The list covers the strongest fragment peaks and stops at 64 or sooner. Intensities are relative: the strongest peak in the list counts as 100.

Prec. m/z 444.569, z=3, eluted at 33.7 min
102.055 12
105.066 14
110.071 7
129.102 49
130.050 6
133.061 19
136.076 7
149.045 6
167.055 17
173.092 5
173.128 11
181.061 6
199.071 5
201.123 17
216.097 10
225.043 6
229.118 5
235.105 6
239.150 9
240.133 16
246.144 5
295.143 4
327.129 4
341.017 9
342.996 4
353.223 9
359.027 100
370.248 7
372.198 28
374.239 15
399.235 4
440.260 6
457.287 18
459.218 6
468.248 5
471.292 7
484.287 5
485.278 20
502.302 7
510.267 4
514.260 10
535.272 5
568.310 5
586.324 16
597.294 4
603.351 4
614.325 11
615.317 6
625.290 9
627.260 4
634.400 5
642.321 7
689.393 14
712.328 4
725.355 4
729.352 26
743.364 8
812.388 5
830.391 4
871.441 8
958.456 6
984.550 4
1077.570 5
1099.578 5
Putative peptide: SQRIEDTQKLN (confidence 99%)
Share of listed intensity explained: 37%
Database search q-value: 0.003
From protein: Dentin sialophosphoprotein (DSPP, Q9NZW4)
Position in protein: 338-348
Precursor neutral mass: 1330.685 Da
Residues the ladder does not order: S1-Q2
Ion assignments:
mz,ion
102.055,immonium E
133.061,y1
199.071,b2-NH3
216.097,b2
229.118,y2-NH3
246.144,y2
372.198,b3
374.239,y3
399.235,int(RIE)
457.287,a4
471.292,int(TQKL)
484.287,y4-H2O
485.278,b4
502.302,y4
514.260,int(RIED)
586.324,y5-NH3
597.294,b5-NH3
614.325,b5
712.328,b6-NH3
729.352,b6
812.388,b7-H2O
830.391,b7
958.456,b8
1099.578,y9-NH3

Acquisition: The biological source of the sample is Homo sapiens. Sample conditions: material: tooth enamel (archaeological remains). Note that the peptides were measured with no protease digestion. Measurements were performed with Q Exactive as the instrument.